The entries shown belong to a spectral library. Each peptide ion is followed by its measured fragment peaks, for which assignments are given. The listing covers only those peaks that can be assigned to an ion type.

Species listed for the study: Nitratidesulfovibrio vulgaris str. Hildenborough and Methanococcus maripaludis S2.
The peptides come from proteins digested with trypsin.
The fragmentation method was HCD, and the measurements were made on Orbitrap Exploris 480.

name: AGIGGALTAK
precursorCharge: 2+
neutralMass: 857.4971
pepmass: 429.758
m_z: [129.067, 129.103, 143.118, 147.113, 171.113, 186.089, 200.140, 218.152, 228.135, 242.151, 271.178, 299.172, 319.199, 365.727, 420.755, 432.285, 560.346, 599.356, 617.364, 712.413, 730.452, 787.471]
height: [4, 4, 11, 3, 6, 3, 6, 5, 3, 3, 3, 3, 9, 4, 3, 4, 15, 3, 100, 8, 6, 11]
ann: ["b2", "y1-H2O", "internal-GI-CO", "y1", "internal-GI", "internal-GGA", "y2-H2O", "y2", "internal-GIG", "b3", "a4", "b4", "y3", "y8++", "parent-H2O++", "y4", "y6", "y7-H2O", "y7", "b9", "y8", "y9"]
Est. probability: 99%